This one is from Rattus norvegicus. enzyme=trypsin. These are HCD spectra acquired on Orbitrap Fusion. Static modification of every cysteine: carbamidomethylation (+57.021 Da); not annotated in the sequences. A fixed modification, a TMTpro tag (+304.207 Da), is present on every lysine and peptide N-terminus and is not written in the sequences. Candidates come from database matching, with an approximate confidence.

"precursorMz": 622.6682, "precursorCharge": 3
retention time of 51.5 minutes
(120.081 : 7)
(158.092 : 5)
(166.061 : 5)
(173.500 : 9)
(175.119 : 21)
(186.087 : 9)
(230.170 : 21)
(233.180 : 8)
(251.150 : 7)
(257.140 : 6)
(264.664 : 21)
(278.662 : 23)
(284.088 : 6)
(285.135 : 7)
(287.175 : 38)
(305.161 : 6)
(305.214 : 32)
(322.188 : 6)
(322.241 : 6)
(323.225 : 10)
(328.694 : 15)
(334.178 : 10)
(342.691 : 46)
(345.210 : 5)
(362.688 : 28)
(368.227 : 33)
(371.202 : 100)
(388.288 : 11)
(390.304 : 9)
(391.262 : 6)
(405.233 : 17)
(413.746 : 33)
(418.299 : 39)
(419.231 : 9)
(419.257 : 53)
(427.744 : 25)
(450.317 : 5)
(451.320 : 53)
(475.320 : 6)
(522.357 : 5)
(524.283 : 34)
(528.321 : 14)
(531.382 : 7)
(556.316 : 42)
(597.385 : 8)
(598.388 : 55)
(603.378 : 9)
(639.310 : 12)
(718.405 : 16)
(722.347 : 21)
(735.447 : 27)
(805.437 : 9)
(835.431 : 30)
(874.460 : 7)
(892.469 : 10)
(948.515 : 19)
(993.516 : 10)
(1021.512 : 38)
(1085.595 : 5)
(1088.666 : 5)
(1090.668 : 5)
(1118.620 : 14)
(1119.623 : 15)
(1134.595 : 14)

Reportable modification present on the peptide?
Yes, modified as follows: oxidation on M8.

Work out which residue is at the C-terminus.
Arginine [R].

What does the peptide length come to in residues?
13 residues long.

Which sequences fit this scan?
NHQGLLLM(ox)DTTFR
ID confidence: almost certain
Next best: none in contention

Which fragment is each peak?
371.202,b4^2
419.257,b1
342.691,b3^2
556.316,b2
524.283,y4
305.214,cleaved tag
835.431,y7-CH4SO
362.688,b4-NH3^2
427.744,b5^2
278.662,b2^2
175.119,y1
722.347,y6-CH4SO
948.515,y8-CH4SO
1119.623,y10-CH4SO+i
1118.620,y10-CH4SO
528.321,a2
639.310,y5
334.178,b3-NH3^2
419.231,b5-NH3^2
120.081,F immonium
305.161,y2-NH3
391.262,a1
322.188,y2
158.092,y1-NH3

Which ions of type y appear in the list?
y1, y2, y4 and y5.

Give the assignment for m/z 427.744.
The peak at m/z 427.744 is b5^2: the first 5 residues (NHQGL), charge 2+.

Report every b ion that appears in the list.
b1, b2, b3, b4 and b5.